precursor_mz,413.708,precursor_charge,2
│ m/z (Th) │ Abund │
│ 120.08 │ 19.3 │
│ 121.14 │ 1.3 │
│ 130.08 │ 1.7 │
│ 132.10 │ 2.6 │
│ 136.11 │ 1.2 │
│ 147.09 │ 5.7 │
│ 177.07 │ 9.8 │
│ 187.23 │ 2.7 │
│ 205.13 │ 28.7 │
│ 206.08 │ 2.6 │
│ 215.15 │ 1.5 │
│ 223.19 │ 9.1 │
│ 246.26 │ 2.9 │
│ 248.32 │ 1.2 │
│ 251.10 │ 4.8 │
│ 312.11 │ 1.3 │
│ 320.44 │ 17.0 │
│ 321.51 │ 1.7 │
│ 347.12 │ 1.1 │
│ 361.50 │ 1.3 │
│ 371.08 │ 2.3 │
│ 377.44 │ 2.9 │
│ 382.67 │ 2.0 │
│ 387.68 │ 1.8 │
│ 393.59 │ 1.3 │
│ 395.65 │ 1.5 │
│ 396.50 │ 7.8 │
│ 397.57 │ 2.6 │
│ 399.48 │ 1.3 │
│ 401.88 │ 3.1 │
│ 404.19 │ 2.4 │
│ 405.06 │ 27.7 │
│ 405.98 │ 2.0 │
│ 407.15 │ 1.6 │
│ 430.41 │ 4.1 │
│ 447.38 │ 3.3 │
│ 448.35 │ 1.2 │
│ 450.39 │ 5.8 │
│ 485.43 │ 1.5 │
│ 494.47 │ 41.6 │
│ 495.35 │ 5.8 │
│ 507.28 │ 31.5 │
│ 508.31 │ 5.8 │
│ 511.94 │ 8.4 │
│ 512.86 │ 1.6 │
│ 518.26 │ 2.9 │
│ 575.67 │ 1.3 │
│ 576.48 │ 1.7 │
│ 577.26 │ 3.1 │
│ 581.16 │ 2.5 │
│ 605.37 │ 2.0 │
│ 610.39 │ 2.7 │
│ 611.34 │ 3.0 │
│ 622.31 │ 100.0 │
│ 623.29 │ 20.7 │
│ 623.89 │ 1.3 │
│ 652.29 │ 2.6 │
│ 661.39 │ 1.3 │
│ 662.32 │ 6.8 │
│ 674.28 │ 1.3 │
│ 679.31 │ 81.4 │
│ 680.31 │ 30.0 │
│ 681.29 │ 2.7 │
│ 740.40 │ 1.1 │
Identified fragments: 147.09 [y1 +K], 246.26 [y2 +V], 450.39 [y4 +GF], 507.28 [y5 +G], 622.31 [y6 +D], 679.31 [y7 +G], 205.13 [b2 +FG], 581.16 [b6], 605.37 [y6-NH3], 187.23 [b2-H2O], 177.07 [a2], 652.29 [a7], 508.31 [y5 isotope], 623.29 [y6 isotope]
Ranking: {"FGDGGFVK": "99%"}
Mods: none
Elemental formula: C39H55N9O11
Calculated monoisotopic mass: 825.4021 Da
Explained intensity: 54%
Backbone bonds with an ion: 6 of 7
Source protein: Peptidase C1A papain C-terminal domain-containing protein (BEMITA_LOCUS4809, A0A9P0A6G3)
Residues: 338-345
Protein's organism: Bemisia tabaci
Precursor neutral mass: 825.401 Da

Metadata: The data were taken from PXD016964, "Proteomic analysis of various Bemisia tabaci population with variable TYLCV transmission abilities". The specimen is from Bemisia tabaci. Whole-body proteomes of nine laboratory-reared whitefly populations from two cryptic species (MEAM1 and MED) differing in their ability to transmit Tomato yellow leaf curl virus were compared. The aim was to find insect and bacterial symbiont proteins associated with efficient virus transmission, with three biological and three technical replicates per population. Proteolysis: trypsin. Spectra were acquired on LTQ Orbitrap Velos. MS2 resolution: low (0.5 m/z tolerance).